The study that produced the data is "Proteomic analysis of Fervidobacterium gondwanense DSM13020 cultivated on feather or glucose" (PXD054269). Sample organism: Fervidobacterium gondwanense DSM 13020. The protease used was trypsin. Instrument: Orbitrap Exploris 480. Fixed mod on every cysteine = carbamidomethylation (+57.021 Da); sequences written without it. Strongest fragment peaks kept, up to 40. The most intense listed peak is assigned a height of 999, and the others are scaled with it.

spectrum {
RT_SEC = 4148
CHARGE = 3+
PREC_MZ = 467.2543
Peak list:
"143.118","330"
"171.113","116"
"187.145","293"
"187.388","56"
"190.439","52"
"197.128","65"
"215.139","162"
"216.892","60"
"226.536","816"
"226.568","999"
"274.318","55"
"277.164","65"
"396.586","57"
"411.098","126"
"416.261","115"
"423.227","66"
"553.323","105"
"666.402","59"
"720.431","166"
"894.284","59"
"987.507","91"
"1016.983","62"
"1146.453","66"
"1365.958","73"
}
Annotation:
416.261 y4
553.323 y5
277.164 y5^2+
987.507 y8
171.113 b2
143.118 a2
Ranking: {"AVEITFWHGLAR": 0.85}
Mods: none
Precursor mass error: +0.2 ppm
Explained intensity: 20%
Precursor neutral mass: 1398.741 Da
Termini: one end was not made by the enzyme